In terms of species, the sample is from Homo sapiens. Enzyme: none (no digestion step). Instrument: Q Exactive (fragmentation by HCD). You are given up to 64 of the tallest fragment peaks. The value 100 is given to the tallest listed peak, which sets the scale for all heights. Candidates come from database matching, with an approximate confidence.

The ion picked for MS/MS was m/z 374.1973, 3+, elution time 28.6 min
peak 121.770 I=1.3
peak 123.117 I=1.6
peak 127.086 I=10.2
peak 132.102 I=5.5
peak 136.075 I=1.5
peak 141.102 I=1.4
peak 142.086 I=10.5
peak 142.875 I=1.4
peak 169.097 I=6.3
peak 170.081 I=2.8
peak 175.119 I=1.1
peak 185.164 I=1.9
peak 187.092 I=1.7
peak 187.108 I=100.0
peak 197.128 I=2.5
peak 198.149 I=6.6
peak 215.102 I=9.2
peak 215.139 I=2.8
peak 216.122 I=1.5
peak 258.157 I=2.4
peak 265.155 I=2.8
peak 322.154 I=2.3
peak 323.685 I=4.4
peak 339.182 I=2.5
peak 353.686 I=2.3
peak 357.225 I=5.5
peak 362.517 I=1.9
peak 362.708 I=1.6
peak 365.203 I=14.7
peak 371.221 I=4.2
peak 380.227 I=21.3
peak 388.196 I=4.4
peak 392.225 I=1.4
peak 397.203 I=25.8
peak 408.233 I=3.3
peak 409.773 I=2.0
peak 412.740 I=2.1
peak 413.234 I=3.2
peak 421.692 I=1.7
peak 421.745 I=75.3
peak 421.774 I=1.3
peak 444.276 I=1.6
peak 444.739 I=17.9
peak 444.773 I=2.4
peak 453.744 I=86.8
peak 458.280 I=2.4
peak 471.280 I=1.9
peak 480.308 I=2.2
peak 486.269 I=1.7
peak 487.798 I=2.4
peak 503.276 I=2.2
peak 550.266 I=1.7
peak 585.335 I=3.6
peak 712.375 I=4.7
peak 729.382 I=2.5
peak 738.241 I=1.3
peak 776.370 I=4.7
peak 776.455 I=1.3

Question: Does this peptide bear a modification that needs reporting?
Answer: Yes, it is modified: oxidation on M9.

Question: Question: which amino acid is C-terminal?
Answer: Residue: methionine (M).

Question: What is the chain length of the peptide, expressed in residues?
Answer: Its length is 9 residues.

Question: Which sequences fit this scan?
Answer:
1. DVISRIDRM(+15.99) 0.99

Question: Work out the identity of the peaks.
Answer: 322.154 -> y2+, 550.266 -> y4+, 353.686 -> y5++, 397.203 -> y6++, 453.744 -> y7++, 503.276 -> y8++, 215.102 -> b2+, 258.157 -> y2-CH4SO+, 486.269 -> y4-CH4SO+, 776.370 -> y6-NH3+, 365.203 -> y6-CH4SO++, 388.196 -> y6-H2O++, 421.745 -> y7-CH4SO++, 444.739 -> y7-H2O++, 471.280 -> y8-CH4SO++, 187.108 -> a2+, 357.225 -> internal ISR

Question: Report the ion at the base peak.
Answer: Identity of m/z 187.108: a2+ - the first 2 residues (DV), charge 1+, minus CO.

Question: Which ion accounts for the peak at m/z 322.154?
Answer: You are looking at y2+ at m/z 322.154, which corresponds to the last 2 residues (RM), charge 1+.